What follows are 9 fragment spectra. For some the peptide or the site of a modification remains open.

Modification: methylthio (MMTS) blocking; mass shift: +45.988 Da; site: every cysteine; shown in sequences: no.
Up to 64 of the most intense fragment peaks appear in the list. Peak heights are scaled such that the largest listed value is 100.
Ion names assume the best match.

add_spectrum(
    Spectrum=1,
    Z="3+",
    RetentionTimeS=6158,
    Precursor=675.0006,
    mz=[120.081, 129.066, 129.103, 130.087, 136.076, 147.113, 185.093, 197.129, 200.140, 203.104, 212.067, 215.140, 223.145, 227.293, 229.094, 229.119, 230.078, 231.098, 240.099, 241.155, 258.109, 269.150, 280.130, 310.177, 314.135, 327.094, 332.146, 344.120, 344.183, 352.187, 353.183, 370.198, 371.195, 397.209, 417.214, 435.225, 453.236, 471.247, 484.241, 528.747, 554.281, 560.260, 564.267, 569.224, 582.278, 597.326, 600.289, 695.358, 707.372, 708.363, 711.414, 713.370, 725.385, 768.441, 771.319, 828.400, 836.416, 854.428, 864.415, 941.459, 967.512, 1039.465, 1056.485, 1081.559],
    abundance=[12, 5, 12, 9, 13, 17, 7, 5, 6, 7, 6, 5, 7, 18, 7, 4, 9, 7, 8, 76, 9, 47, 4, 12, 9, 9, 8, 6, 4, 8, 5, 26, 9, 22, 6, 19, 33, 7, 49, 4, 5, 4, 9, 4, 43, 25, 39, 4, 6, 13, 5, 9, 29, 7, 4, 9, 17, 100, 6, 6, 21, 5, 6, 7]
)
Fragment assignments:
y1+	147.113
y2+	310.177
y3+	397.209
y4+	484.241
y5+	597.326
y6+	725.385
y7+	854.428
y8+	967.512
y9+	1081.559
b2+	269.150
b3+	370.198
b4+	471.247
b5+	600.289
b6+	713.370
b7+	828.400
b9+	1056.485
y1-H2O+	129.103
y1-NH3+	130.087
y6-H2O+	707.372
y6-NH3+	708.363
y7-H2O+	836.416
b3-H2O+	352.187
b4-H2O+	453.236
b5-H2O+	582.278
b6-H2O+	695.358
b9-NH3+	1039.465
a2+	241.155
internal-TT-H2O	185.093
internal-LT-H2O	197.129
internal-TT	203.104
internal-LT	215.140
internal-NN	229.094
internal-ID	229.119
internal-DN	230.078
internal-TE	231.098
internal-EQ-H2O	240.099
internal-EQ	258.109
internal-TTE-H2O	314.135
internal-TTE	332.146
internal-DNN	344.120
internal-TEI	344.183
internal-IEQ-H2O	353.183
internal-IEQ	371.195
Imm-Y	136.076
Top hit: [Delta:H(2)C(2)]-ELTTEIDNNIEQISSYK 90%

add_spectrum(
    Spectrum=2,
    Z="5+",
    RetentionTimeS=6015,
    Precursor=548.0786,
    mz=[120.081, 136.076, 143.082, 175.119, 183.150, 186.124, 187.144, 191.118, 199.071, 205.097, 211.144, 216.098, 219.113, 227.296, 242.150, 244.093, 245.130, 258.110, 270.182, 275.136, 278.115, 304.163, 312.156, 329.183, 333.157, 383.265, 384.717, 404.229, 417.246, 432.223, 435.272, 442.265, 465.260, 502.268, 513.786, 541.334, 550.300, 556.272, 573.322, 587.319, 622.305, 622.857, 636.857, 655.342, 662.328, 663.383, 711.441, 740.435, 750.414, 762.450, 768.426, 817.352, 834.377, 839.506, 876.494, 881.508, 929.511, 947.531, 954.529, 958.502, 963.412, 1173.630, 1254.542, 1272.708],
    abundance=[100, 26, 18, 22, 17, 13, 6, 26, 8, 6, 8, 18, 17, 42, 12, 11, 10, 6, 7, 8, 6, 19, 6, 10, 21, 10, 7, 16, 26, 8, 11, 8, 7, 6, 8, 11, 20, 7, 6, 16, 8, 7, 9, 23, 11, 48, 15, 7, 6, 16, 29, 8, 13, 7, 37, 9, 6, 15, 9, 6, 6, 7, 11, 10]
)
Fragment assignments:
y1+	175.119
y2+	304.163
y3+	417.246
y5+	662.328
y7+	834.377
y8+	963.412
y11+	1254.542
b8+	929.511
b8++	465.260
b9++	513.786
b10+	1173.630
b10++	587.319
b11+	1272.708
b11++	636.857
y7-NH3+	817.352
internal-PISGF	502.268
internal-PDK[Trimethyl]IPF	740.435
Imm-F	120.081
Imm-Y	136.076
Top hit: VGYNPDK[Trimethyl]IPFVPISGFEGDNMIER 35%

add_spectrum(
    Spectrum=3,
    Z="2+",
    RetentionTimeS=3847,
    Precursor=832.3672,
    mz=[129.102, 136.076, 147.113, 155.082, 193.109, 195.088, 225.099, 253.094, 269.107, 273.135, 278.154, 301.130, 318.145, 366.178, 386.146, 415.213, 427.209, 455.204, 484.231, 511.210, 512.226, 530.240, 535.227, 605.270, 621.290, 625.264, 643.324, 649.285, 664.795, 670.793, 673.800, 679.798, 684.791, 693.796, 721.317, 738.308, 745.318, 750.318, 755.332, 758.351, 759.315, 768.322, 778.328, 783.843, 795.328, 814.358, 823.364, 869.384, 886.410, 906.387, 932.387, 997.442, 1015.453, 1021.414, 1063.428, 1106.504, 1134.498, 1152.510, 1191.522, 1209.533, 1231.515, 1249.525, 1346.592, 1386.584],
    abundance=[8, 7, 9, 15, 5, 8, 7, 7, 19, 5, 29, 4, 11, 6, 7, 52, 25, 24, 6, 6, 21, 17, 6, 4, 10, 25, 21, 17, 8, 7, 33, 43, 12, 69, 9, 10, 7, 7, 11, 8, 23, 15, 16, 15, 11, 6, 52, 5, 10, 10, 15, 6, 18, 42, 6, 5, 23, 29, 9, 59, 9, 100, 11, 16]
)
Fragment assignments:
y1+	147.113
y2+	278.154
y3+	415.213
y4+	530.240
y5+	643.324
y6+	758.351
y7+	886.410
y8+	1015.453
y9+	1152.510
y10+	1209.533
y10++	605.270
y11+	1346.592
y11++	673.800
y12++	755.332
y13++	783.843
b2+	155.082
b3+	318.145
b4+	455.204
b5+	512.226
b6+	649.285
b7+	778.328
b8+	906.387
b9+	1021.414
b9++	511.210
b10+	1134.498
b11+	1249.525
b11++	625.264
b12+	1386.584
b12++	693.796
b13++	759.315
y1-H2O+	129.102
y7-NH3+	869.384
y8-H2O+	997.442
y10-H2O+	1191.522
y11-H2O++	664.795
b11-H2O+	1231.515
b12-H2O++	684.791
a4+	427.209
a5+	484.231
a6+	621.290
a10+	1106.504
precursor-H2O++	823.364
internal-HG	195.088
internal-DH-CO	225.099
internal-DH	253.094
internal-HM	269.107
internal-YH-CO	273.135
internal-YH	301.130
internal-IDH	366.178
Imm-Y	136.076
Top hit: PGYHGHEQDIDHMK 99%

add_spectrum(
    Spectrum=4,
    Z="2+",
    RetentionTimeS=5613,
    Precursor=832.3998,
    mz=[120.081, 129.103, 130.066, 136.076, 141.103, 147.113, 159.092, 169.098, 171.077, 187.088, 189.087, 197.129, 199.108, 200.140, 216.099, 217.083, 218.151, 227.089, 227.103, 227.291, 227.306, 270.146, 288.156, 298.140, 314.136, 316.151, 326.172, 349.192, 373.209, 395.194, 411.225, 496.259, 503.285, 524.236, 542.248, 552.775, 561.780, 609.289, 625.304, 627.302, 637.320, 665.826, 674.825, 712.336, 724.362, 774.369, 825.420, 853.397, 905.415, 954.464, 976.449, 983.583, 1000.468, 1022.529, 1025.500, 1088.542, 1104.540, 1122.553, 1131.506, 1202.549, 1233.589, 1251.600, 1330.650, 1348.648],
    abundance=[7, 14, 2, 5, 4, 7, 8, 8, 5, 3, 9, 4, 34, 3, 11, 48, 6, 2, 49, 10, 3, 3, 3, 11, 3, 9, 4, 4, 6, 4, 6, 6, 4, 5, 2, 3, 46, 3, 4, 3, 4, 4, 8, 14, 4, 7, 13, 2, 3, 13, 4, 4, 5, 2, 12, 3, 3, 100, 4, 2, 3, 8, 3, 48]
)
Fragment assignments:
y1+	147.113
y2+	218.151
y3+	349.192
y4+	496.259
y5+	625.304
y6+	712.336
y7+	825.420
y8+	954.464
y9+	1025.500
y10+	1122.553
y10++	561.780
y11+	1251.600
y12+	1348.648
y12++	674.825
y13++	724.362
b2+	217.083
b3+	316.151
b5+	542.248
y1-H2O+	129.103
y2-H2O+	200.140
y10-H2O+	1104.540
y10-H2O++	552.775
y11-H2O+	1233.589
y12-H2O+	1330.650
y12-H2O++	665.826
b3-H2O+	298.140
b4-H2O+	395.194
b5-H2O+	524.236
a2+	189.087
a3+	288.156
internal-PA-CO	141.103
internal-PA	169.098
internal-VP	197.129
internal-PE-CO	199.108
internal-PE	227.103
internal-VPE	326.172
internal-PAEL	411.225
internal-PAELSE	627.302
internal-PEPAEL	637.320
Imm-F	120.081
Top hit: TN[Deamidated]VPEPAELSEFMAK 98%

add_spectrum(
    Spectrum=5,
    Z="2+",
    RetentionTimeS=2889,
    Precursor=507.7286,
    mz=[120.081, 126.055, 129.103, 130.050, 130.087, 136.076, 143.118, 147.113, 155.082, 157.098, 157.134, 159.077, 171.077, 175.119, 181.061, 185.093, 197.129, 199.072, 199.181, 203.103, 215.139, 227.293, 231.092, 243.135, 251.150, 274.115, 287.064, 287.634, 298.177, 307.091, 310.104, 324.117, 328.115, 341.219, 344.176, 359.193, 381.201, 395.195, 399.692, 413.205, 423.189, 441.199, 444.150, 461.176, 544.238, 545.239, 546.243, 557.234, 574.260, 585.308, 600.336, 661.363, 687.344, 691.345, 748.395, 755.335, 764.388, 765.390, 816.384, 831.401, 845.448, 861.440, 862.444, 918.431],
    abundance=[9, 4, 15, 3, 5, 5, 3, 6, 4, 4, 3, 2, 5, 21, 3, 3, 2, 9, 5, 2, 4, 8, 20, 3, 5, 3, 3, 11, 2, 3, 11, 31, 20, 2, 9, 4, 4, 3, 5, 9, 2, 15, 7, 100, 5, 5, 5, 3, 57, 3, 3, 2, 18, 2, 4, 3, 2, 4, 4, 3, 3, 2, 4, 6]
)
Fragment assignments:
y1+	175.119
y2+	324.117
y3+	461.176
y4+	574.260
y4++	287.634
y5+	687.344
y5++	344.176
y6+	816.384
b2+	199.072
b3+	328.115
b4+	441.199
b6+	691.345
y2-NH3+	307.091
y3-NH3+	444.150
y4-NH3+	557.234
y6-H2O++	399.692
b2-H2O+	181.061
b3-H2O+	310.104
b4-H2O+	423.189
a2+	171.077
a4+	413.205
internal-EL-CO	215.139
internal-EL	243.135
internal-IH	251.150
internal-HC	287.064
Top hit: ES[Dehydrated]ELIHCR 60%; or E[Dehydrated]SELIHCR 25%
The doubt is over which residue is modified.

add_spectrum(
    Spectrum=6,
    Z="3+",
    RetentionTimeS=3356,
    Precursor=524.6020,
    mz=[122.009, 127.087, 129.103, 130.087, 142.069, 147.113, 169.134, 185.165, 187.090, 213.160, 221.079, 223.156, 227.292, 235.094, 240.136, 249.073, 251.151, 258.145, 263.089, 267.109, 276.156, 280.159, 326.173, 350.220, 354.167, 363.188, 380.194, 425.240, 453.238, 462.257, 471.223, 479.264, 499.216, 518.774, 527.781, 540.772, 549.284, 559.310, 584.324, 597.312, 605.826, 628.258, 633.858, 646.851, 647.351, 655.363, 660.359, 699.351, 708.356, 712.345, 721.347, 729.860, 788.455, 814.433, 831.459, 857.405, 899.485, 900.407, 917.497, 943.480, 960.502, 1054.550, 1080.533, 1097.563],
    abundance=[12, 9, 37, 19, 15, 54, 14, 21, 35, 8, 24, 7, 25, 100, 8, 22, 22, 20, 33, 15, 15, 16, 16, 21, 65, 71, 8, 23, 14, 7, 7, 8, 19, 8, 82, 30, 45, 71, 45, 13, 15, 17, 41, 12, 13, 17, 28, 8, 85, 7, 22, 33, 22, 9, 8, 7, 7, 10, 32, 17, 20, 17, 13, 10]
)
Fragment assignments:
y1+	147.113
y2+	276.156
y3+	363.188
y4+	462.257
y5+	559.310
y5++	280.159
y6+	660.359
y7+	831.459
y8+	960.502
y9+	1097.563
y9++	549.284
y10++	605.826
y11++	655.363
y12++	729.860
b2+	263.089
y1-H2O+	129.103
y1-NH3+	130.087
y2-H2O+	258.145
y7-NH3+	814.433
y8-NH3+	943.480
y9-NH3+	1080.533
y9-NH3++	540.772
y10-NH3++	597.312
y11-NH3++	646.851
y12-NH3++	721.347
a2+	235.094
internal-VL-CO	185.165
internal-VL	213.160
internal-CV-CO	221.079
internal-LH-CO	223.156
internal-CV	249.073
internal-LH	251.151
internal-HE	267.109
internal-VLH	350.220
internal-LHE	380.194
internal-VLHE	479.264
internal-CVLH	499.216
y11-NH3++ M+1	647.351
Top hit: LCVLHEK[Carbamyl]TPVSEK 70%; or [Carbamyl]-LCVLHEKTPVSEK 5%
The doubt is over which residue is modified.

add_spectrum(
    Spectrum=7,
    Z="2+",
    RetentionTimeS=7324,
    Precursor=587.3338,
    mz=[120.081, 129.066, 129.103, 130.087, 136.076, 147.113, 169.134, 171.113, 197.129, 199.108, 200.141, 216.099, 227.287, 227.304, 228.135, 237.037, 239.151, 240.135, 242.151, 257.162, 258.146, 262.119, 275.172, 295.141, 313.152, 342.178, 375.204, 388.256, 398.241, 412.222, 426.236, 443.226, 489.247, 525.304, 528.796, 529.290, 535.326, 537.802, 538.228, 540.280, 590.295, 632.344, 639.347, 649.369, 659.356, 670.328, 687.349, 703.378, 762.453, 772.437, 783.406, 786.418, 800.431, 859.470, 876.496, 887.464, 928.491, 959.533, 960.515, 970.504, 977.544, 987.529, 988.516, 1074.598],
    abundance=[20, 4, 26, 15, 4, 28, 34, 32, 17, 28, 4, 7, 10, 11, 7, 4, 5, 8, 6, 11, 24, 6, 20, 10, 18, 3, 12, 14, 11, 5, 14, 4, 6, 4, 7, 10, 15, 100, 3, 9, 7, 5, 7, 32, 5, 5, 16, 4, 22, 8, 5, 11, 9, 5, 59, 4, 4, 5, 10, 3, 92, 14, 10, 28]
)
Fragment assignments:
y1+	147.113
y2+	275.172
y3+	388.256
y4+	535.326
y5+	649.369
y6+	762.453
y7+	876.496
y8+	977.544
y9+	1074.598
y9++	537.802
b2+	197.129
b4+	412.222
b5+	525.304
b6+	639.347
b7+	786.418
y1-H2O+	129.103
y1-NH3+	130.087
y2-H2O+	257.162
y2-NH3+	258.146
y5-NH3+	632.344
y7-NH3+	859.470
y8-H2O+	959.533
y8-NH3+	960.515
y9-H2O++	528.796
y9-NH3++	529.290
a2+	169.134
internal-PT-CO	171.113
internal-PT	199.108
internal-NI-CO	200.141
internal-TN	216.099
internal-NI	228.135
internal-LQ	242.151
internal-NF	262.119
internal-PTN-H2O	295.141
internal-PTN	313.152
internal-NIN	342.178
internal-INF	375.204
internal-PTNI	426.236
internal-TNIN	443.226
internal-NINF	489.247
internal-PTNIN	540.280
internal-PTNINF	687.349
Imm-F	120.081
Top hit: VPTNINFLQK 99%

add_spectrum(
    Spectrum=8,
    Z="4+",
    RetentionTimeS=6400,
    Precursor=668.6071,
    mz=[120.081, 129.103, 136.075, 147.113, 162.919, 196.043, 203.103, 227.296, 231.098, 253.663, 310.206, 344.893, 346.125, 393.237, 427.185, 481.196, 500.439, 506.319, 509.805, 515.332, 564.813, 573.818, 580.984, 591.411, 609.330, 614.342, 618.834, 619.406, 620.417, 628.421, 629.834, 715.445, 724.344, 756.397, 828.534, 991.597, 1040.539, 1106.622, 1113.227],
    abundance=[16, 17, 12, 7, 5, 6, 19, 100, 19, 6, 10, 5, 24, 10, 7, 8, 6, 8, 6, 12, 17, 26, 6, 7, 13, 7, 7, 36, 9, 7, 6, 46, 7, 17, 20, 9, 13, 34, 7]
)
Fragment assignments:
y1+	147.113
y5+	609.330
y6+	756.397
y9+	1040.539
b3+	393.237
b4+	506.319
b4++	253.663
b5+	619.406
b5++	310.206
b10++	573.818
y1-H2O+	129.103
b2-NH3++	120.081
b10-H2O++	564.813
b11-H2O++	614.342
a5+	591.411
internal-PVDD	427.185
Imm-Y	136.075
Top hit: RVHILPVDDTVEGVTGNLFDAYLK 90%

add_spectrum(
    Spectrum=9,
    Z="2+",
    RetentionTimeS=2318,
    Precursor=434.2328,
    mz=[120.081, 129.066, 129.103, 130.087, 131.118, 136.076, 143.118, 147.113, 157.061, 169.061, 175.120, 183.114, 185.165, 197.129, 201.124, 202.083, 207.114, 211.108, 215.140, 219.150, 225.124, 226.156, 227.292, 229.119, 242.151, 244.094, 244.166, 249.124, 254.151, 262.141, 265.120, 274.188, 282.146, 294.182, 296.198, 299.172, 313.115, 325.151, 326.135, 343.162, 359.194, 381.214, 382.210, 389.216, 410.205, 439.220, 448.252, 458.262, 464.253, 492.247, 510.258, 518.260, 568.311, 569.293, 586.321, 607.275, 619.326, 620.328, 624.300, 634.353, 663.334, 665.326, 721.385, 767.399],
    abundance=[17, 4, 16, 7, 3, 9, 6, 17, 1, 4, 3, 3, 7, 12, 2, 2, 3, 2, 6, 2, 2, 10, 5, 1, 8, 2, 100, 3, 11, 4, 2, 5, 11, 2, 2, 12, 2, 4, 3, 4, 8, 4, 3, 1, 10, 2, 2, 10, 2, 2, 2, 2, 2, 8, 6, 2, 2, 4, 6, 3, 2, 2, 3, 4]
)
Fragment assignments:
y1+	147.113
y2+	244.166
y3+	359.194
y4+	458.262
y5+	586.321
b2+	169.061
b3+	282.146
b4+	410.205
b6+	624.300
y1-H2O+	129.103
y1-NH3+	130.087
y2-H2O+	226.156
y5-H2O+	568.311
y5-NH3+	569.293
b5-NH3+	492.247
b6-NH3+	607.275
a3+	254.151
a4+	382.210
internal-LQ	242.151
internal-GLQ	299.172
internal-QVD	343.162
Top hit: [Glu->pyro-Glu]-EGLQVDPK 70%

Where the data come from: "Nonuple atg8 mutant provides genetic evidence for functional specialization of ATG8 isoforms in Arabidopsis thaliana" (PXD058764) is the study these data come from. organism=Arabidopsis thaliana. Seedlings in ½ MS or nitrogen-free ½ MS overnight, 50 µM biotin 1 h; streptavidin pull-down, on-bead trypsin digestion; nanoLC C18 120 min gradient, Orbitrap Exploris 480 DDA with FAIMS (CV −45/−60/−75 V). Recorded for this sample: strain: Col-0; material: seedlings, 7-day-old; extract: streptavidin pull-down of biotinylated proteins, on-bead trypsin digest. Cleavage enzyme: trypsin. The measurements used Orbitrap Exploris 480 as the mass spectrometer and HCD for fragmentation.